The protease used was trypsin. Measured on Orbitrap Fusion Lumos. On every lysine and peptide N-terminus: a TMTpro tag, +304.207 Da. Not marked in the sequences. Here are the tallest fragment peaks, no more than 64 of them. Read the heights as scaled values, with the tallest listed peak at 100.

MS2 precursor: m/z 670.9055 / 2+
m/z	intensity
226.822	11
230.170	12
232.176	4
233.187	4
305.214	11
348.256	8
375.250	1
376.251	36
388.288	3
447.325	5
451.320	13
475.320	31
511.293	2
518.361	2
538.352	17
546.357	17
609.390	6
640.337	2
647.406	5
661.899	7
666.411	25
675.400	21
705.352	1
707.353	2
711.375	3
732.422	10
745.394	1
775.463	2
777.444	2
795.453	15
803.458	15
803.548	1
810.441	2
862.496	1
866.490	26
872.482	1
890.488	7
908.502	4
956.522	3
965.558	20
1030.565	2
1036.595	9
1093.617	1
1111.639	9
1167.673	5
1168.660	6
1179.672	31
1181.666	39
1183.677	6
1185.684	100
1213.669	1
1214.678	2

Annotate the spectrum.
y1 +K (451.320), y2 +S (538.352), y3 +A (609.390), y4 +G (666.411), y5 +E (795.453), y6 +A (866.490), y7 +V (965.558), b1 +A (376.251), b2 +V (475.320), b3 +A (546.357), b4 +E (675.400), b5 +G (732.422), b6 +A (803.458), b7 +S (890.488), y5-H2O (777.444), b7-H2O (872.482), a1 (348.256), a2 (447.325), a3 (518.361), a4 (647.406), a6 (775.463), a7 (862.496), precursor-H2O++ (661.899), whole tag (305.214)

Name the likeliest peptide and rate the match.
AVAEGASK [99%]

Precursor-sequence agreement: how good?
Referenced to the computed m/z of 670.9051, the error is +0.6 ppm.